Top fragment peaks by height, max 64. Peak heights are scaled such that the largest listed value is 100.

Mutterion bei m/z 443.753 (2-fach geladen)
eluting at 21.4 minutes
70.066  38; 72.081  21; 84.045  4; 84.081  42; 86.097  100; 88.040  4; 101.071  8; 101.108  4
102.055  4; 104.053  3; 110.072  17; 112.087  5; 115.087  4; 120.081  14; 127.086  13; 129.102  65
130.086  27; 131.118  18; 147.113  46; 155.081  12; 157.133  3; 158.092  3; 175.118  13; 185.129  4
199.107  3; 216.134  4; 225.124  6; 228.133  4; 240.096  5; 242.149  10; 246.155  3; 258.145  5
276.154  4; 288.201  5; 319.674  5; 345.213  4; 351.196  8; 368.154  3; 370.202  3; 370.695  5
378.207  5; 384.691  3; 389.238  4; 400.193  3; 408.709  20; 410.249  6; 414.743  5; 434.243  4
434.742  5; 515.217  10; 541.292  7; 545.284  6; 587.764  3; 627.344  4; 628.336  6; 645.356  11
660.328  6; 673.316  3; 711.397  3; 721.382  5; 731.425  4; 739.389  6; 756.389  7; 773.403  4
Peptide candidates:
1. IQQQLEK	70%
2. LQQQLEK	25%
The I/L forms fit the peaks equally well.
Measured neutral mass: 885.491 Da
Matched peaks for the first candidate: 147.113 y1, 276.154 y2, 389.238 y3, 645.356 y5, 773.403 y6, 242.149 b2, 370.202 b3, 129.102 y1-H2O, 130.086 y1-NH3, 258.145 y2-H2O, 627.344 y5-H2O, 628.336 y5-NH3, 756.389 y6-NH3, 378.207 y6-H2O++, 225.124 b2-NH3, 434.742 prec-H2O++, 84.045 imm(E-H2O), 84.081 imm(K-NH3), 86.097 imm(L/I), 101.071 imm(Q), 101.108 imm(K), 102.055 imm(E)

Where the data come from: Organism(s): Homo sapiens. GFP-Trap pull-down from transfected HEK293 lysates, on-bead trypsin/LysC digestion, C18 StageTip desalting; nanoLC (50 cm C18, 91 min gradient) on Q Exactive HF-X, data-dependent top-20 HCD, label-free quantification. Sample conditions: strain: HEK293; material: cell lysate; extract: GFP-Trap affinity pull-down. Digested with trypsin. MS instrument: Q Exactive HF-X | fragmentation: HCD.